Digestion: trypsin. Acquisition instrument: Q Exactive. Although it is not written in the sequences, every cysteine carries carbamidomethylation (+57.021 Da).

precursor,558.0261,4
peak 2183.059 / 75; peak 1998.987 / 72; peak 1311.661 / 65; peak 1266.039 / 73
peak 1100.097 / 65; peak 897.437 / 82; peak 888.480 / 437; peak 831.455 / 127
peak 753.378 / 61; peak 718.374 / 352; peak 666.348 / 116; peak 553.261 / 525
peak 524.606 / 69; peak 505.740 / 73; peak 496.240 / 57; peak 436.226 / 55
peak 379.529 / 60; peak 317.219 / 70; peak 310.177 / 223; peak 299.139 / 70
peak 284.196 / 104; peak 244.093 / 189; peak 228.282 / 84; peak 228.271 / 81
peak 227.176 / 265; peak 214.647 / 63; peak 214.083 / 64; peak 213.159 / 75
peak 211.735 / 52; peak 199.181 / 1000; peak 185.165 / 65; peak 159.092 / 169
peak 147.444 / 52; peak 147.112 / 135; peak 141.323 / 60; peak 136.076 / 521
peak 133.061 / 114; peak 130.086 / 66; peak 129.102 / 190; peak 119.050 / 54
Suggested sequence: LIDQYGTHYLQSGSLGGEYK 90%
Mods: none | Molecular formula: C100H149N25O33 | Calculated monoisotopic mass: 2228.0750 Da | Mass error: +0.1 ppm | Share of listed intensity explained: 56% | Cleavages seen: 8 of 19 | Residues the ladder does not order: D3-Q11, S12-G13, G17-E18
Fragment assignments: 147.11 y1 | 310.18 y2 | 496.24 y4 | 553.26 y5 | 666.35 y6 | 753.38 y7 | 897.44 y9 | 227.18 b2 | 129.10 y1-H2O | 130.09 y1-NH3 | 199.18 a2 | 244.09 int(DQ) | 136.08 immonium Y